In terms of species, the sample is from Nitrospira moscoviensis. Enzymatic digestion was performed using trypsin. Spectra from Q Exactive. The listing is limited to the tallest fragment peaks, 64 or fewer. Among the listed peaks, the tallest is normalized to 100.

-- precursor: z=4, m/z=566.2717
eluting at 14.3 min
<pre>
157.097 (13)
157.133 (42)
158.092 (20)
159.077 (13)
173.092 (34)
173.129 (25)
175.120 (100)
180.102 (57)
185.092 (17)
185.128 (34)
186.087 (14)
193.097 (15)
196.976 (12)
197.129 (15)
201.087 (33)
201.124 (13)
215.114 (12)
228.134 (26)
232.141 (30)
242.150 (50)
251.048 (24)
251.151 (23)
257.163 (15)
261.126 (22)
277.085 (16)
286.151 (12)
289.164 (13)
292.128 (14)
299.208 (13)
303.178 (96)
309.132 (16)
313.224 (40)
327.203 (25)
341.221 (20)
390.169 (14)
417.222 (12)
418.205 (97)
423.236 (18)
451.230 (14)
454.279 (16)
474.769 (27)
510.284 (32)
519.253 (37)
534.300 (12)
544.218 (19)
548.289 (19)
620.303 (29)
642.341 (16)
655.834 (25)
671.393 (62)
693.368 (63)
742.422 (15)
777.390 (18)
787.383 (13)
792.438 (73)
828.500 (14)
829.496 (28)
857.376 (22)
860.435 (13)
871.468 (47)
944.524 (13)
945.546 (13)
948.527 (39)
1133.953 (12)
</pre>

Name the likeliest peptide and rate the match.
AEIHGYADTRPVM[Oxidation]ANTTDAGR (prob. 99%)

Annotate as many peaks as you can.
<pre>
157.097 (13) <?>
157.133 (42) <?>
158.092 (20) <y1-NH3>
159.077 (13) <?>
173.092 (34) <a2>
173.129 (25) <?>
175.120 (100) <y1>
180.102 (57) <?>
185.092 (17) <?>
185.128 (34) <?>
186.087 (14) <?>
193.097 (15) <?>
196.976 (12) <?>
197.129 (15) <?>
201.087 (33) <b2>
201.124 (13) <?>
215.114 (12) <y2-NH3>
228.134 (26) <?>
232.141 (30) <y2>
242.150 (50) <?>
251.048 (24) <?>
251.151 (23) <?>
257.163 (15) <?>
261.126 (22) <?>
277.085 (16) <?>
286.151 (12) <y3-NH3>
289.164 (13) <?>
292.128 (14) <int(GYA)>
299.208 (13) <?>
303.178 (96) <y3>
309.132 (16) <?>
313.224 (40) <?>
327.203 (25) <?>
341.221 (20) <?>
390.169 (14) <?>
417.222 (12) <?>
418.205 (97) <y4>
423.236 (18) <a4>
451.230 (14) <b4>
454.279 (16) <int(TRPV)>
474.769 (27) <?>
510.284 (32) <?>
519.253 (37) <y5>
534.300 (12) <?>
544.218 (19) <?>
548.289 (19) <?>
620.303 (29) <y6>
642.341 (16) <?>
655.834 (25) <b12++>
671.393 (62) <?>
693.368 (63) <?>
742.422 (15) <?>
777.390 (18) <?>
787.383 (13) <?>
792.438 (73) <?>
828.500 (14) <?>
829.496 (28) <?>
857.376 (22) <b8>
860.435 (13) <?>
871.468 (47) <?>
944.524 (13) <?>
945.546 (13) <?>
948.527 (39) <?>
1133.953 (12) <?>
</pre>

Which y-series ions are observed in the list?
y1, y2, y3, y4, y5 and y6.